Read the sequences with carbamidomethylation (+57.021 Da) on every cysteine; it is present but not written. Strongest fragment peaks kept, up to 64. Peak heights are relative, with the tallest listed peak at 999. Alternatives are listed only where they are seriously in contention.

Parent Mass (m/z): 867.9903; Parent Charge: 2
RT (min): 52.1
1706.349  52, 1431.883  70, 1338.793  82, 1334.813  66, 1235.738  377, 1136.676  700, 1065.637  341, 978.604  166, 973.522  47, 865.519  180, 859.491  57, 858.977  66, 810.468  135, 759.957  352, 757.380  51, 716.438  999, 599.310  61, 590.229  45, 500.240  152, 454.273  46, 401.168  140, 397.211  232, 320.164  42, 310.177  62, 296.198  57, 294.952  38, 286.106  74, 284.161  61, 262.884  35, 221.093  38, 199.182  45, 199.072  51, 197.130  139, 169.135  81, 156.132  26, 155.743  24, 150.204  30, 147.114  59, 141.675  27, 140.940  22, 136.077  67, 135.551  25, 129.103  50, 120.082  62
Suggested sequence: DTSPVVASLLQKVSYK (near certain)
Calculated mass: 1733.9564 Da | Matched intensity: 89% | Protein match: Arrestin domain-containing protein 1 (ARRDC1, Q8N5I2) | Location: 196-211 | Organism: Homo sapiens | Neutral mass: 1733.966 Da
Explained peaks: 147.114 (y_1 +K); 310.177 (y_2 +Y); 397.211 (y_3 +S); 865.519 (y_7); 978.604 (y_8 +L); 1065.637 (y_9 +S); 1136.676 (y_10 +A); 1235.738 (y_11 +V); 1334.813 (y_12 +V); 1431.883 (y_13 +P); 716.438 (y_13^2+); 759.957 (y_14^2+ +S); 810.468 (y_15^2+ +T); 401.168 (b_4); 500.240 (b_5 +V); 599.310 (b_6 +V); 757.380 (b_8 +AS); 1338.793 (b_13); 129.103 (y_1-H2O); 199.072 (b_2-H2O); 286.106 (b_3-H2O); 858.977 (prec-H2O^2+); 859.491 (prec-NH3^2+); 169.135 (internal PV-CO); 197.130 (internal PV); 284.161 (internal SPV); 296.198 (internal PVV); 136.077 (Y immonium)

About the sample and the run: The sample material stems from Homo sapiens. enzyme=trypsin. Method used for fragmentation: HCD.